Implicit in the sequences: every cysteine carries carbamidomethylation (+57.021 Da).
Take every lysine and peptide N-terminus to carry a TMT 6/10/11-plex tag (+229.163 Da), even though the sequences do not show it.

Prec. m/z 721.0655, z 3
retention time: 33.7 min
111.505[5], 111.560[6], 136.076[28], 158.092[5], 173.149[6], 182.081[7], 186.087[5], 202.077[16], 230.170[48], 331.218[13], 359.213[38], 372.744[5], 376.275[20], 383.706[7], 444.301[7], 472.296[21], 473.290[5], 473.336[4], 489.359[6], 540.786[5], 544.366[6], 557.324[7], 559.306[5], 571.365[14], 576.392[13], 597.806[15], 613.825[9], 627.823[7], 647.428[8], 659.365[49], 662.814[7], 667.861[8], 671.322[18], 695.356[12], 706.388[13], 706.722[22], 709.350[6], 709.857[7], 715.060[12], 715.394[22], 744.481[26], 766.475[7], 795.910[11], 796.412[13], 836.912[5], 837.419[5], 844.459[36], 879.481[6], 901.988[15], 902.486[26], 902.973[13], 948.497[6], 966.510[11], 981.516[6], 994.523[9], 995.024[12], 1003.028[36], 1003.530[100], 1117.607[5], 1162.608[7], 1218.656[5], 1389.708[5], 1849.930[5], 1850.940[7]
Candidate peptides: unknown
Observed mass: 2160.175 Da

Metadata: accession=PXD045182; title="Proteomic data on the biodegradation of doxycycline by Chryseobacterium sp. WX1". Organism: Chryseobacterium sp. P567. Conditions of this sample: strain: WX1; material: cells; time: 24 h; medium: doxycycline degradation medium. Proteins were cut into peptides with trypsin. Fragmentation by HCD; spectra measured on Orbitrap Exploris 480.